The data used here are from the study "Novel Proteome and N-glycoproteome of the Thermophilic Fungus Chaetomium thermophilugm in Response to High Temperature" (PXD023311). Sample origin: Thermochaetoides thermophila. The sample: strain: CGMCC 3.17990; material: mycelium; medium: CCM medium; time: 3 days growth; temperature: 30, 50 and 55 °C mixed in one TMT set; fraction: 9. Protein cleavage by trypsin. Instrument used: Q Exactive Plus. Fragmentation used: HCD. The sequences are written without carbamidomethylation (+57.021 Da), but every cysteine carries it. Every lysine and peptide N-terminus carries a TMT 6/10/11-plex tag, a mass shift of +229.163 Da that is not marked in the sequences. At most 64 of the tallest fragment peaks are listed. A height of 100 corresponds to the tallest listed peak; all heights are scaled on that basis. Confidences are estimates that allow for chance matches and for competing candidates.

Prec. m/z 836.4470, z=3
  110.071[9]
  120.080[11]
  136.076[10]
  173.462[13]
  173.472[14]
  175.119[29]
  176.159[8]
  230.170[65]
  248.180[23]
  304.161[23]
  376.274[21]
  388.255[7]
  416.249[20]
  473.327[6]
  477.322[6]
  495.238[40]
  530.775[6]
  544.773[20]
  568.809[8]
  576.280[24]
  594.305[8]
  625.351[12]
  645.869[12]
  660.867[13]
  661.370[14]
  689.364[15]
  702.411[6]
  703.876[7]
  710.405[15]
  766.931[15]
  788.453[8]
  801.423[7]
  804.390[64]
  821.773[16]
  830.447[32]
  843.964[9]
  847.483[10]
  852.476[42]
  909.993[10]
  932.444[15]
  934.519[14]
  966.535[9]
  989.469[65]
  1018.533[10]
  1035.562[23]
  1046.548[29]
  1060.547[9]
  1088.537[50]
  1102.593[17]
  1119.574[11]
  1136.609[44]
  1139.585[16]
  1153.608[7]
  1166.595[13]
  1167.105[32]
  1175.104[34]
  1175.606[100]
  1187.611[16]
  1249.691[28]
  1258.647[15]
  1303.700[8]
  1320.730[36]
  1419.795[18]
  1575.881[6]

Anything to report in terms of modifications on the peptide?
No.

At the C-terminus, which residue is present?
Arginine, R.

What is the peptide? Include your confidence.
WCLDQGVVALTTSGKEER
Estimated confidence: firm

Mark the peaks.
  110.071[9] ?
  120.080[11] ?
  136.076[10] ?
  173.462[13] ?
  173.472[14] ?
  175.119[29] y1
  176.159[8] ?
  230.170[65] cleaved tag
  248.180[23] ?
  304.161[23] y2
  376.274[21] ?
  388.255[7] a1
  416.249[20] b1
  473.327[6] ?
  477.322[6] ?
  495.238[40] ?
  530.775[6] ?
  544.773[20] ?
  568.809[8] y8++
  576.280[24] b2
  594.305[8] ?
  625.351[12] y9++
  645.869[12] ?
  660.867[13] y10++
  661.370[14] a3
  689.364[15] b3
  702.411[6] ?
  703.876[7] ?
  710.405[15] y11++
  766.931[15] ?
  788.453[8] y13++
  801.423[7] ?
  804.390[64] b4
  821.773[16] ?
  830.447[32] prec-H2O+++
  843.964[9] y14-NH3++
  847.483[10] y5
  852.476[42] y14++
  909.993[10] y15++
  932.444[15] b5
  934.519[14] y6
  966.535[9] y16++
  989.469[65] b6
  1018.533[10] y7-NH3
  1035.562[23] y7
  1046.548[29] y17++
  1060.547[9] a7
  1088.537[50] b7
  1102.593[17] b16++
  1119.574[11] y8-NH3
  1136.609[44] y8
  1139.585[16] ?
  1153.608[7] ?
  1166.595[13] ?
  1167.105[32] b17++
  1175.104[34] ?
  1175.606[100] ?
  1187.611[16] b8
  1249.691[28] y9
  1258.647[15] b9
  1303.700[8] y10-NH3
  1320.730[36] y10
  1419.795[18] y11
  1575.881[6] y13

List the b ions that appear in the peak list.
b1, b2, b3, b4, b5, b6, b7, b8, b9, b16 and b17.

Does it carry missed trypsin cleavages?
The sequence shows 1: after K15.

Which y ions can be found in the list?
y1, y2, y5, y6, y7, y8, y9, y10, y11, y13, y14, y15, y16 and y17.